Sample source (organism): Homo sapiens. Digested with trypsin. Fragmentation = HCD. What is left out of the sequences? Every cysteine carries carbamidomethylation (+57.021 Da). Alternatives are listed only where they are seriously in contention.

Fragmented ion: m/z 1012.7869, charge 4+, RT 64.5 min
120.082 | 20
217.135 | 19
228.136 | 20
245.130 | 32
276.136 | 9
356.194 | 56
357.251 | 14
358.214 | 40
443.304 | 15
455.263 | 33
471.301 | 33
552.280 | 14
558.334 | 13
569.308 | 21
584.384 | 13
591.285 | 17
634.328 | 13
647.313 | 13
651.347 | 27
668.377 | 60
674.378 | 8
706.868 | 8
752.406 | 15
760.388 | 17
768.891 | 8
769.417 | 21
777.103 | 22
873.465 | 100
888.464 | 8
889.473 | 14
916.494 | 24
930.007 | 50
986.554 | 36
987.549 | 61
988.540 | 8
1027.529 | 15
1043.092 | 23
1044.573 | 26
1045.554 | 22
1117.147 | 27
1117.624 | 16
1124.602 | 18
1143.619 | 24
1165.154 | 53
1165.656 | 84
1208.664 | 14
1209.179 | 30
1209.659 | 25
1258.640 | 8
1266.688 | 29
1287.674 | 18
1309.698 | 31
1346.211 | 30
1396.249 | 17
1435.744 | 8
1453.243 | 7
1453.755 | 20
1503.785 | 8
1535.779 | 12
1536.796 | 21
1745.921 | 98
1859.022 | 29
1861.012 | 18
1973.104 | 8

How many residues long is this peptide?
Length: 36 residues.

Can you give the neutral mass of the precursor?
That works out to 4047.118 Da: (m/z − 1.00728) × 4.

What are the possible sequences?
LNQVNVTFQVDTASDSPFLILPLTFYHVVDETSPLK
Certainty: near certain, 99%

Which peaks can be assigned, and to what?
120.082	Imm-F
217.135	internal PF-CO
228.136	b2
245.130	internal PF
276.136	internal FQ
356.194	b3
357.251	y3
358.214	internal PFL
455.263	b4
471.301	internal PFLI
552.280	b5-NH3
569.308	b5
584.384	internal PFLIL
651.347	b6-NH3
668.377	b6
674.378	y6
752.406	b7-NH3
769.417	b7
777.103	y20+++
873.465	y15++
888.464	y8
916.494	b8
930.007	y16++
986.554	y17++
987.549	y9
1027.529	b9-NH3
1043.092	y18++
1124.602	y10
1143.619	b10
1165.154	y20++
1165.656	y20++ 13C
1208.664	y21++
1258.640	b11
1287.674	y11
1309.698	y23++
1453.243	y26++
1453.755	y26++ 13C
1535.779	y13
1536.796	y13 13C
1745.921	y15
1859.022	y16

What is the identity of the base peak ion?
The ion at m/z 873.465 is y15++, corresponding to the last 15 residues (PLTFYHVVDETSPLK), charge 2+.

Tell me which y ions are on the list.
y3, y6, y8, y9, y10, y11, y13, y15, y16, y17, y18, y20, y21, y23 and y26.

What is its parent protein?
ATP-sensitive inward rectifier potassium channel 10 (KCNJ10, P78508), residues 231 to 266.